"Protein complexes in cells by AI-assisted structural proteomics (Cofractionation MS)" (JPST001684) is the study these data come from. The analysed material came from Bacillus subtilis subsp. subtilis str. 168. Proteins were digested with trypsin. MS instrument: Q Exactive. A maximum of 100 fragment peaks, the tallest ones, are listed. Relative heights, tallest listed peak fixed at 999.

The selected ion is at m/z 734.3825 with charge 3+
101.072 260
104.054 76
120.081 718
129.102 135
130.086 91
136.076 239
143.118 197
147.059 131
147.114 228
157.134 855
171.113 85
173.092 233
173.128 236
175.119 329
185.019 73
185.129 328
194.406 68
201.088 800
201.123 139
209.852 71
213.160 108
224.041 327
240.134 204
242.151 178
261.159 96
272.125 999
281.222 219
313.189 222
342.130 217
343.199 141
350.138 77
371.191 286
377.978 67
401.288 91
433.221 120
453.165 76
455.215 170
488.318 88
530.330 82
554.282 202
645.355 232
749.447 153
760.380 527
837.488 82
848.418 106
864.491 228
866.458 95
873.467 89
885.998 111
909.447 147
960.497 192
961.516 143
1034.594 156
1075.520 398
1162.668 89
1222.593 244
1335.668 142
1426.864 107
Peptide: AIQPEDIVIFDSLDDEILR (firm)
PTMs: none | Calculated monoisotopic mass: 2200.1263 Da | Precursor error: -0.3 ppm | Share of listed intensity explained: 44% | Source protein: SPbeta prophage-derived uncharacterized N-acetyltransferase YokL (yokL, O31995) | Location: 15-33 | Protein's organism: Bacillus subtilis | Observed mass: 2200.126 Da | Order taken from the database: A1-I2, P4-V8
Assignments: y1 +R (175.119), y3 +IL (401.288), y4 +E (530.330), y5 +D (645.355), y6 +D (760.380), y7 +L (873.467), y8 +S (960.497), y9 +D (1075.520), y10 +F (1222.593), y11 +I (1335.668), b2 +AI (185.129), b3 +Q (313.189), b8 (866.458), b9-H2O (961.516), a2 (157.134), PED internal (342.130), PEDI internal (455.215), PEDIV internal (554.282), imm Q (101.072), imm F (120.081)